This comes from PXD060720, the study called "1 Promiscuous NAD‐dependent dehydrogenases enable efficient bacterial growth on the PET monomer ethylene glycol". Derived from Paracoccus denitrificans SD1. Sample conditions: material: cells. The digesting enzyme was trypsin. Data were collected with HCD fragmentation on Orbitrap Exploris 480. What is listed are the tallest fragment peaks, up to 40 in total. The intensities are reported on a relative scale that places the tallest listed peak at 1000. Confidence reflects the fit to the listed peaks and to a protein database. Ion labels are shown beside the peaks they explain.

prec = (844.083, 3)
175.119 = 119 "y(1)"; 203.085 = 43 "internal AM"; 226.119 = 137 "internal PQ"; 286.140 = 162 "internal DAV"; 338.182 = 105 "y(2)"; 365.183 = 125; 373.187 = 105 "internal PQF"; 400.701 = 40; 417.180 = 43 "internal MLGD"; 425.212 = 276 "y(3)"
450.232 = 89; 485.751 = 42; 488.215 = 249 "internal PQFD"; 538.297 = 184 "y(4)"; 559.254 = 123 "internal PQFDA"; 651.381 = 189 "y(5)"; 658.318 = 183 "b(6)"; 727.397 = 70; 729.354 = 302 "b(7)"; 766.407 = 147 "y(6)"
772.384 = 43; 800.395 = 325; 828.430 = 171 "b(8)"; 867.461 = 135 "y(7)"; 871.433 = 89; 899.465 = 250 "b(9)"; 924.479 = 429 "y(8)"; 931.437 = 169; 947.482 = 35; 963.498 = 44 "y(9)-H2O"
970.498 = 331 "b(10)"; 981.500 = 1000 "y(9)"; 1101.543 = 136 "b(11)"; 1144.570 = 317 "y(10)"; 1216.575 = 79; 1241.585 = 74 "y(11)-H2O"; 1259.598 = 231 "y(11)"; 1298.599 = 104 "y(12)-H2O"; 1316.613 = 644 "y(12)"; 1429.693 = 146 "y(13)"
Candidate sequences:
#1 VAPQFDAVAAMLGDYGGTDLLSYR, probability 0.99
Monoisotopic mass: 2529.2210 Da | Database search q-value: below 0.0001 | Organism: Paracoccus denitrificans | Observed mass: 2529.227 Da | Order not shown by the fragments: V1-D6